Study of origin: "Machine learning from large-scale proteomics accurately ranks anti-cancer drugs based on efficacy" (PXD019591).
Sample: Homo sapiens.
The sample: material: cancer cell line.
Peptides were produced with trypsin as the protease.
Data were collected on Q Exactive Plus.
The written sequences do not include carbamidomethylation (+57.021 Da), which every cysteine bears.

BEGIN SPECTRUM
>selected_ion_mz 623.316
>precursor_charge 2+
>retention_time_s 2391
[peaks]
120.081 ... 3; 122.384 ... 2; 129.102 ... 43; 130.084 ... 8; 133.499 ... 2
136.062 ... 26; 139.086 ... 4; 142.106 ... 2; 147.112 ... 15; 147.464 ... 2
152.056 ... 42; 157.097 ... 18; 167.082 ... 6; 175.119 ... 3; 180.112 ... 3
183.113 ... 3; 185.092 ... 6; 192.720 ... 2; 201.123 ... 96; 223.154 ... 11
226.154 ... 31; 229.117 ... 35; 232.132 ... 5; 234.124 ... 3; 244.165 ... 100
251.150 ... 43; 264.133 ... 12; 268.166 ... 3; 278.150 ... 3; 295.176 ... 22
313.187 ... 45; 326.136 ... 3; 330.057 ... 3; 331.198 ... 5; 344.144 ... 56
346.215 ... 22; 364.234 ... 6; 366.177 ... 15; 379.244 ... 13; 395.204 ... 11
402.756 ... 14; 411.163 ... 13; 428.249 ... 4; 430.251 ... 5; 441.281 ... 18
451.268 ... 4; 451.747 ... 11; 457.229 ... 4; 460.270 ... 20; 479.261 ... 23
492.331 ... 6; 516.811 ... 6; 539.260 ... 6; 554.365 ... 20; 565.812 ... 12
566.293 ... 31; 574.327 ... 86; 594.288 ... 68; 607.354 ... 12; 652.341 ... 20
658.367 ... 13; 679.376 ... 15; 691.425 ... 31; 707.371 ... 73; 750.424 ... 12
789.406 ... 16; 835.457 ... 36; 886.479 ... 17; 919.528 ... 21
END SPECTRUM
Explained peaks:
* 147.112 = y1
* 244.165 = y2
* 411.163 = y3
* 539.260 = y4
* 652.341 = y5
* 789.406 = y6
* 395.204 = y6^2
* 451.747 = y7^2
* 229.117 = b2
* 344.144 = b3
* 457.229 = b4
* 594.288 = b5
* 707.371 = b6
* 129.102 = y1-18
* 130.084 = y1-17
* 226.154 = y2-18
* 313.187 = y3-98
* 441.281 = y4-98
* 554.365 = y5-98
* 691.425 = y6-98
* 346.215 = y6-98^2
* 402.756 = y7-98^2
* 919.528 = y8-98
* 460.270 = y8-98^2
* 516.811 = y9-98^2
* 326.136 = b3-18
* 201.123 = a2
* 566.293 = a5
* 679.376 = a6
* 574.327 = p-98^2
* 223.154 = int. LH-28
* 251.150 = int. LH
* 364.234 = int. LHL
* 366.177 = int. DLH
* 379.244 = int. HLK
* 479.261 = int. LDLH
* 492.331 = int. LHLK
Peptide: DLDLHLKS(ph)PK, probability 99%
Mods: phosphorylation on S8; Molecular formula: C52H89N14O19P; Matched intensity: 78%; Backbone bonds with an ion: 8 of 9; Protein match: Neuroblast differentiation-associated protein AHNAK (AHNAK, Q09666); Taxon: Homo sapiens